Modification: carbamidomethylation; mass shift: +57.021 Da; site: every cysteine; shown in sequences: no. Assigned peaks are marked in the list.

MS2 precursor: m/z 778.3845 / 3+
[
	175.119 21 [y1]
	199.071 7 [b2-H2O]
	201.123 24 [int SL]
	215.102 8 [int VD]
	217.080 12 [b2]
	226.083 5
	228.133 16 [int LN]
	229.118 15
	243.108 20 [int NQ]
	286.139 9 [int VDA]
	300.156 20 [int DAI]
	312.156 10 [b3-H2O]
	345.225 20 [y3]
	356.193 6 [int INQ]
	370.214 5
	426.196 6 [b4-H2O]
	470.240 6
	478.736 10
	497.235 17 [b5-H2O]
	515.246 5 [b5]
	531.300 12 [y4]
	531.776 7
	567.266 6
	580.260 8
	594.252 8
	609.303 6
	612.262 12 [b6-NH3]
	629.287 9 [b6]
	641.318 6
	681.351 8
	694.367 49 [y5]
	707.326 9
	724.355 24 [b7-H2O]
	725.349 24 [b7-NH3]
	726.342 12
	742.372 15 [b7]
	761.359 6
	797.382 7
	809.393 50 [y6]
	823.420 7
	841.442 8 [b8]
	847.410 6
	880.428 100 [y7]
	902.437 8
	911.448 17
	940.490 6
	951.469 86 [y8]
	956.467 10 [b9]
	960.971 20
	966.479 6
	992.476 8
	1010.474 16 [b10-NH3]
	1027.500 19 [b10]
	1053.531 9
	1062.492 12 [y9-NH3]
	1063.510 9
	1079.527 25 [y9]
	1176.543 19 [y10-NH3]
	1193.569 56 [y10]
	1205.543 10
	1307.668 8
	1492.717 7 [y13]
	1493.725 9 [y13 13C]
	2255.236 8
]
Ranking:
  ESLNANIVDAINQAADYWGIR (99%)
Modified residues: none
Monoisotopic mass: 2332.1448 Da
Precursor error: -5.6 ppm
Matched intensity: 76%
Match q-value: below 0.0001
Residues the ladder does not order: E1-S2, L3-A5, G19-I20

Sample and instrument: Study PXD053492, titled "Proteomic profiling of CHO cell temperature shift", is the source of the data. Derived from Cricetulus griseus. Experimental condition: strain: CHO-K1 (monoclonal antibody producing); material: cells; medium: SFM-II; treatment: temperature shift to 31 °C. Cleaved with trypsin. These are HCD spectra acquired on Orbitrap Eclipse.